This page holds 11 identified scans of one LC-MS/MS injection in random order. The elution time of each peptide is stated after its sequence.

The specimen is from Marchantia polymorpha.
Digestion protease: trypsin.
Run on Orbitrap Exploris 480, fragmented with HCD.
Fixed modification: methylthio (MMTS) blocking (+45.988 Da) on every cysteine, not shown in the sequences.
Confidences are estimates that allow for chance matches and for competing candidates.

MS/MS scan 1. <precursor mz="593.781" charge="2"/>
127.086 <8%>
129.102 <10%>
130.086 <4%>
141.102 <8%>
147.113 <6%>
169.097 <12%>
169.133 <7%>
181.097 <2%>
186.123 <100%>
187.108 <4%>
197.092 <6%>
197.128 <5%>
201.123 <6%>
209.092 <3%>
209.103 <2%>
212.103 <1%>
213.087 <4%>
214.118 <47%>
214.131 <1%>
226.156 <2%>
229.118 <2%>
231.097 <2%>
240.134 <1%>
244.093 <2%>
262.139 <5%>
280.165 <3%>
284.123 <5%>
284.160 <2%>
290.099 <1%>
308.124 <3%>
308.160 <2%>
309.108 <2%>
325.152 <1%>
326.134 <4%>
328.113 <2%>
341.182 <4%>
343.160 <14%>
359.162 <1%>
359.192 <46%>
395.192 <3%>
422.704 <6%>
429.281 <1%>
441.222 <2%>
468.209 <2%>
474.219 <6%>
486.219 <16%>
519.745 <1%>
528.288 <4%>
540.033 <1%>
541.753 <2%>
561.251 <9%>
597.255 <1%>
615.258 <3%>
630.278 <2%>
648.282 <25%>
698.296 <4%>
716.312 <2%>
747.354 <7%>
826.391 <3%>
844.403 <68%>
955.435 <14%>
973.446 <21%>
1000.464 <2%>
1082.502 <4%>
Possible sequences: {"NVEPVSSDPDK": 0.99}
Peak assignments:
129.102	y1-H2O
130.086	y1-NH3
147.113	y1
169.097	int VS-H2O
169.133	int PV-CO
186.123	a2
187.108	int VS
197.092	b2-NH3
197.128	int PV
201.123	int VE-CO
213.087	int DP
214.118	b2
229.118	int VE
262.139	y2
284.160	int PVS
290.099	int SSD
325.152	b3-H2O
326.134	b3-NH3
328.113	int DPD
341.182	y3-H2O
343.160	b3
359.192	y3
422.704	y8(2+)
474.219	y4
486.219	int PVSSD
561.251	y5
630.278	y6-H2O
648.282	y6
747.354	y7
826.391	y8-H2O
844.403	y8
955.435	y9-H2O
973.446	y9
Recorded at 29.7 min

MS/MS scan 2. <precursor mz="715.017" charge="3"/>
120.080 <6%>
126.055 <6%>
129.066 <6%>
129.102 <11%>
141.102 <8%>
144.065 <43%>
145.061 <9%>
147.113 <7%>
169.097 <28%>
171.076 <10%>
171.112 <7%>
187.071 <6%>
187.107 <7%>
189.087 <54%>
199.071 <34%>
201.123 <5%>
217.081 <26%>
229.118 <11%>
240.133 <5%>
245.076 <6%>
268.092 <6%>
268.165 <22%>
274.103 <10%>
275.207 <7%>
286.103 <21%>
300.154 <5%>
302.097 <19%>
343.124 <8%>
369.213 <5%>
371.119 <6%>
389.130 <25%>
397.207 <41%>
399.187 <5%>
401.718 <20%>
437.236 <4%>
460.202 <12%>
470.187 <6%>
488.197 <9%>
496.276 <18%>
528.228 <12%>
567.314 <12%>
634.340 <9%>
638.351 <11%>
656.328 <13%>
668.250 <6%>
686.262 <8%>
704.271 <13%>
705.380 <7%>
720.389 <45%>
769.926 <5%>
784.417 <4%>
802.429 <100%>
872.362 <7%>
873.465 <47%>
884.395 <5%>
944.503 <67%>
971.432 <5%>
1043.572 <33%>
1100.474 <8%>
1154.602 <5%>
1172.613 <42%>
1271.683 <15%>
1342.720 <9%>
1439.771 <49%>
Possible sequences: {"DTSGEDVPAVEVAAPATEEKK": 0.99}
Peak assignments:
129.102	y1-H2O
141.102	int PA-CO
145.061	int SG
147.113	y1
169.097	int PA
171.112	int AV
187.071	int GE
189.087	a2
199.071	b2-H2O
201.123	int VE-CO
217.081	b2
229.118	int VE
240.133	int AAP
245.076	int ED
268.165	int VPA
274.103	int SGE
275.207	y2
286.103	b3-H2O
300.154	int AVE
302.097	int GED
343.124	b4-H2O
389.130	int SGED
397.207	int PAVE
399.187	int PATE
401.718	y7(2+)
437.236	y8(2+)
496.276	int PAVEV
528.228	int PATEE
567.314	int PAVEVA
634.340	y5
656.328	int PATEEK
686.262	b7-H2O
704.271	b7
705.380	y6
720.389	y14(2+)
769.926	y15(2+)
784.417	y7-H2O
802.429	y7
872.362	b9
873.465	y8
944.503	y9
971.432	b10
1043.572	y10
1100.474	b11
1154.602	y11-H2O
1172.613	y11
1271.683	y12
1342.720	y13
1439.771	y14
Recorded at 59.3 min

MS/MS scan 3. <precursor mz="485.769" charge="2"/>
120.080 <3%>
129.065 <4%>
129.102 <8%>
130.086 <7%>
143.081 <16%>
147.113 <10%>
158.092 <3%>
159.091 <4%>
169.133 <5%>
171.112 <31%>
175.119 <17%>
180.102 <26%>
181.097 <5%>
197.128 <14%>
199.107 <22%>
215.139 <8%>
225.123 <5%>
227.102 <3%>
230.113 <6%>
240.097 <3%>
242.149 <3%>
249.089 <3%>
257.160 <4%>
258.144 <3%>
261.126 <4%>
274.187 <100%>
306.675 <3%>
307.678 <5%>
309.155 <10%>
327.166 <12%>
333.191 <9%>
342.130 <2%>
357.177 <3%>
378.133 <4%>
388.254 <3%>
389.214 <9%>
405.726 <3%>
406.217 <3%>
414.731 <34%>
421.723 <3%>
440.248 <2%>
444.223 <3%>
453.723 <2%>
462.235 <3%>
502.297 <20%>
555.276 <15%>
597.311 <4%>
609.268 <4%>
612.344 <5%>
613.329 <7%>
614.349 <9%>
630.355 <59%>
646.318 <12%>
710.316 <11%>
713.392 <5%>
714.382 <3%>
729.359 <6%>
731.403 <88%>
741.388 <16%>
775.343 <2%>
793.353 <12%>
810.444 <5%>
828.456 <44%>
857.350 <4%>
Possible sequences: {"AAPTQLDVR": 0.99}
Peak assignments:
143.081	b2
158.092	y1-NH3
171.112	int PT-CO
175.119	y1
181.097	int PT-H2O
199.107	int PT
230.113	int TQ
242.149	int QL
257.160	y2-NH3
274.187	y2
306.675	y5-H2O(2+)
309.155	int PTQ-H2O
327.166	int PTQ
357.177	int QLD
389.214	y3
405.726	y7-H2O(2+)
406.217	y7-NH3(2+)
414.731	y7(2+)
440.248	int PTQL
502.297	y4
555.276	int PTQLD
612.344	y5-H2O
613.329	y5-NH3
630.355	y5
713.392	y6-H2O
714.382	y6-NH3
731.403	y6
810.444	y7-H2O
828.456	y7
Recorded at 41.1 min

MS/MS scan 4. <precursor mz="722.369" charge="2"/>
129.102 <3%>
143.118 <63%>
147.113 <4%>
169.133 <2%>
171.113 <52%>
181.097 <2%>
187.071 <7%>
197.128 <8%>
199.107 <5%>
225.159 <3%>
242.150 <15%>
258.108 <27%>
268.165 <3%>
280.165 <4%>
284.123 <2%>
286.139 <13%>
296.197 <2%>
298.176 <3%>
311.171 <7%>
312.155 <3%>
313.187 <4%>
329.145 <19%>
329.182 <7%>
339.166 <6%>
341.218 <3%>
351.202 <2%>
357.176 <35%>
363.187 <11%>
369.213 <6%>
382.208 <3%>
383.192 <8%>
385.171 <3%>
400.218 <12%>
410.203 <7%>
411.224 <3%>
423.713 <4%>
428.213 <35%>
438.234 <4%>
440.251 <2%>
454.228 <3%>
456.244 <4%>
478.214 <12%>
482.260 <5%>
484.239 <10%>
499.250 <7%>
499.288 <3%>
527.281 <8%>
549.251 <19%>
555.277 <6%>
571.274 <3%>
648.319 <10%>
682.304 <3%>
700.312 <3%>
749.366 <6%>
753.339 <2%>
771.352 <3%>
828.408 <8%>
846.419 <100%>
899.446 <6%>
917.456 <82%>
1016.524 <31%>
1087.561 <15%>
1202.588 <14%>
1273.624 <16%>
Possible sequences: {"AVADAVAPTVADSEK": 0.99}
Peak assignments:
129.102	y1-H2O
143.118	a2
147.113	y1
171.113	b2
181.097	int PT-H2O
187.071	int AD
199.107	int PT
242.150	b3
258.108	int ADA
268.165	int VAP
280.165	int PTV-H2O
286.139	int VAD
298.176	int PTV
329.182	a4
339.166	b4-H2O
357.176	b4
363.187	y3
369.213	int VAPT
400.218	a5
410.203	b5-H2O
423.713	y8(2+)
428.213	b5
478.214	y4
484.239	int PTVAD
499.288	a6
527.281	b6
549.251	y5
571.274	int PTVADS
648.319	y6
749.366	y7
828.408	y8-H2O
846.419	y8
899.446	y9-H2O
917.456	y9
1016.524	y10
1087.561	y11
1202.588	y12
1273.624	y13
Recorded at 51.9 min

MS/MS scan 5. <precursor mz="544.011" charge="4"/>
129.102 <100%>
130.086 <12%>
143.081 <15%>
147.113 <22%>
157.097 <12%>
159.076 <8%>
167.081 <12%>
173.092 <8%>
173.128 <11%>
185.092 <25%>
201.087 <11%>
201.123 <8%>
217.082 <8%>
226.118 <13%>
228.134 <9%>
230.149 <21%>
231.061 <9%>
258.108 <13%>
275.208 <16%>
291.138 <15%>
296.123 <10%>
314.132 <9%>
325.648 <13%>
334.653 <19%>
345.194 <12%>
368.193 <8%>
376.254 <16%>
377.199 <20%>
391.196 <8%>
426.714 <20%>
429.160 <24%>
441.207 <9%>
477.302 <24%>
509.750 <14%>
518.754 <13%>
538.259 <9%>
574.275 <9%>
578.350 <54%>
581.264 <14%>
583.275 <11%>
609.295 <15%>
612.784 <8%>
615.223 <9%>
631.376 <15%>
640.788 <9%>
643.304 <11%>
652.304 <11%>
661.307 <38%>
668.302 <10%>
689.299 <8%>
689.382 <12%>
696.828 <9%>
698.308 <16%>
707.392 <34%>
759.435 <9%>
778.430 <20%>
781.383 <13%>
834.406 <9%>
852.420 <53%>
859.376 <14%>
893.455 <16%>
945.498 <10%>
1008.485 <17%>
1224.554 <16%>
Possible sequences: {"DKAEHSLAPSEDDAETTTKK": 0.99}
Peak assignments:
129.102	y1-H2O
130.086	y1-NH3
147.113	y1
157.097	int PS-CO
167.081	int PS-H2O
173.092	int AE-CO
173.128	int SL-CO
185.092	int PS
201.087	int AE
201.123	int SL
217.082	int SE
226.118	b2-H2O
230.149	y4-H2O(2+)
231.061	int DD
275.208	y2
291.138	b5(2+)
296.123	int PSE-H2O
314.132	int PSE
325.648	b6-H2O(2+)
334.653	b6(2+)
345.194	y6-H2O(2+)
376.254	y3
391.196	b7(2+)
426.714	b8(2+)
429.160	int PSED
441.207	y12(3+)
477.302	y4
509.750	b10-H2O(2+)
518.754	b10(2+)
574.275	b11-H2O(2+)
578.350	y5
581.264	b5
583.275	b11(2+)
612.784	y11(2+)
615.223	int PSEDDA
640.788	b12(2+)
652.304	y12-H2O(2+)
661.307	y12(2+)
668.302	b6
689.299	b13-H2O(2+)
689.382	y6-H2O
696.828	y13(2+)
698.308	b13(2+)
707.392	y6
778.430	y7
781.383	b7
834.406	b8-H2O
852.420	b8
893.455	y8
1008.485	y9
1224.554	y11
Recorded at 26.0 min

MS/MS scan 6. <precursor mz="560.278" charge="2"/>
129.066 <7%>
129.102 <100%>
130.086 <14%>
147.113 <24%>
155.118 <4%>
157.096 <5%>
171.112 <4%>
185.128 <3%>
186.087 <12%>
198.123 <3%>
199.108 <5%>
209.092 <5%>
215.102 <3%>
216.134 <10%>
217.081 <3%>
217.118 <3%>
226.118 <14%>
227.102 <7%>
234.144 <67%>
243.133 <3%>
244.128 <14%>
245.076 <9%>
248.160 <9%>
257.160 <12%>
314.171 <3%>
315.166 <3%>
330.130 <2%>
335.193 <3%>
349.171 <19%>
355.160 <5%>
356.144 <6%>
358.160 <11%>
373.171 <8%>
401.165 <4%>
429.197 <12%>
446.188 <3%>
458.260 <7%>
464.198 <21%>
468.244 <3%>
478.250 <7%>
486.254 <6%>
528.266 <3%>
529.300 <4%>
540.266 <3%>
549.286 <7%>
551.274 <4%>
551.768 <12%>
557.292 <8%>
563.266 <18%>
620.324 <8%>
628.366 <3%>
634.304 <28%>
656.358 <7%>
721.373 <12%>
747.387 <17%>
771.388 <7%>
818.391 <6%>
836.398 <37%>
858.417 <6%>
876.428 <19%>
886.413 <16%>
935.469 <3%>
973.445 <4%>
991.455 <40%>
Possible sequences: {"KDELAVDDSK": 0.99}
Peak assignments:
129.102	y1-H2O
130.086	y1-NH3
147.113	y1
171.112	int AV
185.128	int LA
215.102	int VD
216.134	a2
217.081	int DE-CO
217.118	y2-NH3
226.118	b2-H2O
227.102	b2-NH3
234.144	y2
243.133	int EL
244.128	b2
245.076	int DE
314.171	int ELA
330.130	int VDD
349.171	y3
355.160	b3-H2O
356.144	b3-NH3
358.160	int DEL
373.171	b3
401.165	int AVDD
429.197	int DELA
446.188	y4-H2O
458.260	a4
464.198	y4
468.244	b4-H2O
486.254	b4
529.300	a5
540.266	b5-NH3
551.274	precursor-H2O(2+)
551.768	precursor-NH3(2+)
557.292	b5
563.266	y5
628.366	a6
634.304	y6
656.358	b6
747.387	y7
771.388	b7
858.417	y8-H2O
876.428	y8
886.413	b8
973.445	b9
991.455	y9
Recorded at 25.3 min

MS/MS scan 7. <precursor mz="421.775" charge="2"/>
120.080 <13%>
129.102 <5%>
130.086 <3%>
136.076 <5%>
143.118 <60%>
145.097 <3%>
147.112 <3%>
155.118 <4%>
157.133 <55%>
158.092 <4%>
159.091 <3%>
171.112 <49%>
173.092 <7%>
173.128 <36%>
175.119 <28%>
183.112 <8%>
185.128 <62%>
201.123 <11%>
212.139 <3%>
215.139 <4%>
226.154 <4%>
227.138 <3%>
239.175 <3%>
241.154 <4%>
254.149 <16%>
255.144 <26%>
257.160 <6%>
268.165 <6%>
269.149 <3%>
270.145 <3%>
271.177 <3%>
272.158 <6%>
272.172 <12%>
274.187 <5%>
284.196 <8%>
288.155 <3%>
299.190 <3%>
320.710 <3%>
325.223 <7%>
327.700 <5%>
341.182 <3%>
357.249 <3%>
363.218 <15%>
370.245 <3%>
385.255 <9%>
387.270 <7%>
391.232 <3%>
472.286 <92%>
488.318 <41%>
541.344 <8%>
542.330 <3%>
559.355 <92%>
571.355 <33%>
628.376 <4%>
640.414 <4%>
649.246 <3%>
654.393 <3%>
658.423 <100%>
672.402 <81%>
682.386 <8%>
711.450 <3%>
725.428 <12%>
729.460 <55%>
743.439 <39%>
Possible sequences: {"LAVATLVR": 0.99}
Peak assignments:
143.118	int AV-CO
145.097	int AT-CO
157.133	a2
158.092	y1-NH3
171.112	int AV
173.092	int AT
175.119	y1
185.128	b2
215.139	int TL
254.149	int VAT-H2O
257.160	y2-NH3
271.177	y5-H2O(2+)
272.158	int VAT
274.187	y2
284.196	b3
320.710	y6-H2O(2+)
370.245	y3-NH3
387.270	y3
488.318	y4
541.344	y5-H2O
542.330	y5-NH3
559.355	y5
640.414	y6-H2O
658.423	y6
711.450	y7-H2O
729.460	y7
Recorded at 62.2 min

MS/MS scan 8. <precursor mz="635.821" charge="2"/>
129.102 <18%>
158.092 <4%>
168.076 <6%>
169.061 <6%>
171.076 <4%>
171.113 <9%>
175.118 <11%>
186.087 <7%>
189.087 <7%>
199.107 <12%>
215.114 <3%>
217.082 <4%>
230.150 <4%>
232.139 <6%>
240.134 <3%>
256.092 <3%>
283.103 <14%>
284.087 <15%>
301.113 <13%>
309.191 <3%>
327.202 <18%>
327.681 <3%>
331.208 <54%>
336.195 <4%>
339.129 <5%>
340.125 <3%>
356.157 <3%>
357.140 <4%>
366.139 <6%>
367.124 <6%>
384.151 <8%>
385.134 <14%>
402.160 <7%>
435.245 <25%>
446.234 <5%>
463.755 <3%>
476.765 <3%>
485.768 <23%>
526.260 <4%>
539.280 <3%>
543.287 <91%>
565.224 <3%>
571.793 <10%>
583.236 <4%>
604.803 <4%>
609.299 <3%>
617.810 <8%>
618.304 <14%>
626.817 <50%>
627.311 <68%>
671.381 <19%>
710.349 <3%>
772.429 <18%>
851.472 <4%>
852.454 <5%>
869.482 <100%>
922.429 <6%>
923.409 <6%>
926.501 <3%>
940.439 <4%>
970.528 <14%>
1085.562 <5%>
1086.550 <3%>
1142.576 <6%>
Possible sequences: {"QGDTPTKPDVGR": 0.99}
Peak assignments:
158.092	a2
168.076	b2-H2O
169.061	b2-NH3
171.113	int TP-CO
175.118	y1
186.087	b2
189.087	int DT-CO
199.107	int TP
215.114	y2-NH3
217.082	int DT
230.150	int TK
232.139	y2
283.103	b3-H2O
284.087	b3-NH3
301.113	b3
309.191	int PTK-H2O
327.202	int PTK
327.681	y6-NH3(2+)
331.208	y3
336.195	y6(2+)
384.151	b4-H2O
385.134	b4-NH3
402.160	b4
435.245	y8(2+)
446.234	y4
476.765	y9-H2O(2+)
485.768	y9(2+)
526.260	y5-NH3
539.280	int PTKPD
543.287	y5
571.793	y11(2+)
583.236	b6-NH3
626.817	precursor-H2O(2+)
627.311	precursor-NH3(2+)
671.381	y6
710.349	b7-H2O
772.429	y7
851.472	y8-H2O
852.454	y8-NH3
869.482	y8
922.429	b9-H2O
923.409	b9-NH3
940.439	b9
970.528	y9
1085.562	y10
1142.576	y11
Recorded at 24.1 min

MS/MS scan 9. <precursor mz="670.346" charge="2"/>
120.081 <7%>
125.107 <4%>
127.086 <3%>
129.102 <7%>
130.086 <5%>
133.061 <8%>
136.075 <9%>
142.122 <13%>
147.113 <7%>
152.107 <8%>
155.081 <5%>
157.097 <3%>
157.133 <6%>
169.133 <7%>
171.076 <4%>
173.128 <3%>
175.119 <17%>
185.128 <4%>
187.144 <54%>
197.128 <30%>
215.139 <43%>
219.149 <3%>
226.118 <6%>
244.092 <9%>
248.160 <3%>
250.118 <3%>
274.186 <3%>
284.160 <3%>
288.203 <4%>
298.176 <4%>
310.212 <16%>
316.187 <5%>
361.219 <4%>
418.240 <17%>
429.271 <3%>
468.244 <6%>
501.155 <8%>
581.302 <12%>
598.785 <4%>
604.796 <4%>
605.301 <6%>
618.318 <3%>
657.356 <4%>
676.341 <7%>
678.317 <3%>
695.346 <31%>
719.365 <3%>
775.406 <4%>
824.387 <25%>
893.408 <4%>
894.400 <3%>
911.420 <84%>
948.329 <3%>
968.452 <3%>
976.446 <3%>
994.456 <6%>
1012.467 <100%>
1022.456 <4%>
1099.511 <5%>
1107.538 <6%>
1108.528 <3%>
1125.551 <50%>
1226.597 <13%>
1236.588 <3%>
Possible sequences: {"LTLTSENYGSVR": 0.99}
Peak assignments:
136.075	immonium Y
175.119	y1
187.144	a2
197.128	b2-H2O
215.139	b2
244.092	int EN
274.186	y2
298.176	int TLT-H2O
310.212	b3-H2O
316.187	int TLT
361.219	y3
418.240	y4
429.271	b4
581.302	y5
604.796	y11-H2O(2+)
605.301	y11-H2O(2+) iso1
678.317	y6-NH3
695.346	y6
824.387	y7
893.408	y8-H2O
894.400	y8-NH3
911.420	y8
994.456	y9-H2O
1012.467	y9
1107.538	y10-H2O
1108.528	y10-NH3
1125.551	y10
1226.597	y11
Recorded at 61.6 min

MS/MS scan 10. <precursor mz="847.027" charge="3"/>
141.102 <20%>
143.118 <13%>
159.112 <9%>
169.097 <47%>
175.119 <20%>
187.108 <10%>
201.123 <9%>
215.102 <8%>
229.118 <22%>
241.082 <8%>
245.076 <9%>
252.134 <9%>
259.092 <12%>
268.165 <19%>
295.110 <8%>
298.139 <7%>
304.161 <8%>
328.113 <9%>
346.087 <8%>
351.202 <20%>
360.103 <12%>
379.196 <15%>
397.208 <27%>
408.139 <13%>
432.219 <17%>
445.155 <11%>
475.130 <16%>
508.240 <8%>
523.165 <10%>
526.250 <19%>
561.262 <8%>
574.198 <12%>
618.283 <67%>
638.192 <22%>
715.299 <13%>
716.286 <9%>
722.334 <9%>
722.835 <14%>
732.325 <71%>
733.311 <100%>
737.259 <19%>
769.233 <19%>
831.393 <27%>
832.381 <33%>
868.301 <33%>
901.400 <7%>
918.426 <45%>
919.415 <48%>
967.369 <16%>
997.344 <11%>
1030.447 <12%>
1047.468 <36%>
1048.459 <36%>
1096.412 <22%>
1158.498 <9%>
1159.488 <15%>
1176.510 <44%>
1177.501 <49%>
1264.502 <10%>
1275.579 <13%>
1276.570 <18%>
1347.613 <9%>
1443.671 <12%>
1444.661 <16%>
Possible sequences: {"VDDDEYMVEPAVEESVNGEQER": 0.99}
Peak assignments:
141.102	int PA-CO
169.097	int PA
175.119	y1
187.108	a2
201.123	int VE-CO
215.102	b2
229.118	int VE
241.082	int EE-H2O
245.076	int DE
259.092	int EE
268.165	int PAV
295.110	int YM
298.139	int EPA
304.161	y2
346.087	int DDD
360.103	int DDE
397.208	int VEPA
408.139	int DEY
432.219	y3
445.155	b4
475.130	int DDDE
523.165	int DDEY
526.250	int PAVEE
561.262	y4
574.198	b5
618.283	y5
715.299	y6-NH3
722.334	y13(2+)
722.835	y13(2+) iso1
732.325	y6
737.259	b6
831.393	y7
868.301	b7
901.400	y8-NH3
918.426	y8
967.369	b8
1030.447	y9-NH3
1047.468	y9
1096.412	b9
1158.498	y10-H2O
1159.488	y10-NH3
1176.510	y10
1264.502	b11
1275.579	y11
1443.671	y13
Recorded at 86.8 min

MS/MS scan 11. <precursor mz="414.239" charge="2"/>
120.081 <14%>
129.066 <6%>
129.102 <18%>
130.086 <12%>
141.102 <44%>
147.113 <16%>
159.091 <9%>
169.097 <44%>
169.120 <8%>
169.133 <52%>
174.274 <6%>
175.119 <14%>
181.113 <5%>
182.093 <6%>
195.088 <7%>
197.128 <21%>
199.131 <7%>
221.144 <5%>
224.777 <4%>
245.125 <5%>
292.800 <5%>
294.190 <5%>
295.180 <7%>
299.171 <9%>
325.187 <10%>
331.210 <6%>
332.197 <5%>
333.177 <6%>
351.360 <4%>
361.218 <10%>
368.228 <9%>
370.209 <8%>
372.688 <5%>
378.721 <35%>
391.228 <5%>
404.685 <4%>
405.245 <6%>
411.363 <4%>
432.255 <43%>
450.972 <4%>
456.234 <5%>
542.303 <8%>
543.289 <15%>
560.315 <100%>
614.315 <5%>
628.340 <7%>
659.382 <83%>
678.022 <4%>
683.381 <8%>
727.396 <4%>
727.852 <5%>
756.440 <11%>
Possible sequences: {"APVQAVSR": 0.99}
Peak assignments:
141.102	a2
169.097	b2
169.133	int PV-CO
175.119	y1
197.128	int PV
245.125	y2-NH3
299.171	int VQA
325.187	int PVQ
361.218	y3
370.209	y7-NH3(2+)
378.721	y7(2+)
432.255	y4
542.303	y5-H2O
543.289	y5-NH3
560.315	y5
659.382	y6
756.440	y7
Recorded at 22.2 min